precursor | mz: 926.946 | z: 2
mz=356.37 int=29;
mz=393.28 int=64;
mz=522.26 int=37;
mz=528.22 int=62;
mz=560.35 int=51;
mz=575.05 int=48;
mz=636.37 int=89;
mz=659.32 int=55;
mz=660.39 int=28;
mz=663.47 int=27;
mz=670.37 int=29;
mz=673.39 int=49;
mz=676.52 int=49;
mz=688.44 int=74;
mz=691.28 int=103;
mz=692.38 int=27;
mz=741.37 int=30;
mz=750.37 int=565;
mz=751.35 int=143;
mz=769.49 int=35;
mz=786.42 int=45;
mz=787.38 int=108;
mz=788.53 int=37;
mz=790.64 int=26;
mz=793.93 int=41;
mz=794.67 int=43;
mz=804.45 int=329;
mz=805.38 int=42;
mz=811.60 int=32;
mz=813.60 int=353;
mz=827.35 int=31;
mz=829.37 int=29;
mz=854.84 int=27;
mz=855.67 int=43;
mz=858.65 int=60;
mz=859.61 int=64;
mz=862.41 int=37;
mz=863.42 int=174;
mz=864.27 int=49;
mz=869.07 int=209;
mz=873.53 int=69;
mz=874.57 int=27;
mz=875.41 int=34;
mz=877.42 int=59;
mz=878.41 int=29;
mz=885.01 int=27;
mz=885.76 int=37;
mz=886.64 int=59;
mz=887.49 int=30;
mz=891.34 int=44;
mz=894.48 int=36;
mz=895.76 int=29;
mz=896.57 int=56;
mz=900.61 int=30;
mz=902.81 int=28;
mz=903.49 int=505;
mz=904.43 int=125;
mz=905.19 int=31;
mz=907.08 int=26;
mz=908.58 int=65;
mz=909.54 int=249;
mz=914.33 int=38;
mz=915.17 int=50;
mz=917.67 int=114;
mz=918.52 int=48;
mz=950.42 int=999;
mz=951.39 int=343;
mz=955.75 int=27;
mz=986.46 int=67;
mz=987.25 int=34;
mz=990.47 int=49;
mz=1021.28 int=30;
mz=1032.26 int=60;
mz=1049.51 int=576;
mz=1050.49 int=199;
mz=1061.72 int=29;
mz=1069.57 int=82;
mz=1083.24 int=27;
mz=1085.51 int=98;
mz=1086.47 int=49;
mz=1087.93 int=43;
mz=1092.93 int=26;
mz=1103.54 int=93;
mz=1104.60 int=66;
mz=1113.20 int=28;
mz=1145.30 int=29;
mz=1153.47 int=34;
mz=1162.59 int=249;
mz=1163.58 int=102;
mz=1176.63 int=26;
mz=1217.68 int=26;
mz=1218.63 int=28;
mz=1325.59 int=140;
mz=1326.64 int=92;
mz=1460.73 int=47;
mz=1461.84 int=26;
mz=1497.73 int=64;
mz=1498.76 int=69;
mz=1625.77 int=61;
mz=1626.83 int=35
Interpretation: VQQGDYIVSINNESMR
Chance of being right: 0.99
Explained intensity: 70%
Backbone bonds with an ion: 12 of 15
Neutral mass: 1851.877 Da
Annotation: y3+ 393.28; y4+ 522.26; b5+ 528.22; y5+ 636.37; b6-H2O+ 673.39; b6+ 691.28; b6+ M+1 692.38; y6+ 750.37; y6+ M+1 751.35; b7-H2O+ 786.42; b7-NH3+ 787.38; b7-NH3+ M+1 788.53; b7+ 804.45; b7+ M+1 805.38; y14++ 813.60; y7+ 863.42; y7+ M+1 864.27; y15++ 877.42; b8+ 903.49; b8+ M+1 904.43; precursor-H2O++ 917.67; y8+ 950.42; y8+ M+1 951.39; b9+ 990.47; y9+ 1049.51; y9+ M+1 1050.49; b10-H2O+ 1085.51; b10+ 1103.54; b10+ M+1 1104.60; y10+ 1162.59; y10+ M+1 1163.58; b11+ 1217.68; y11+ 1325.59; y11+ M+1 1326.64; b13+ 1460.73; b13+ M+1 1461.84; y13+ 1497.73; y13+ M+1 1498.76; y14+ 1625.77; y14+ M+1 1626.83

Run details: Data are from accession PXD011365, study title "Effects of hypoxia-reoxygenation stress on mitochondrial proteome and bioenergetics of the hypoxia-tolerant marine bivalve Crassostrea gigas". Biological source: Magallana gigas. Conditions of this sample: material: gill mitochondria; extract: phosphoprotein-enriched mitochondrial proteins. The digestion used trypsin. The fragment scans are low resolution (about ±0.5 m/z).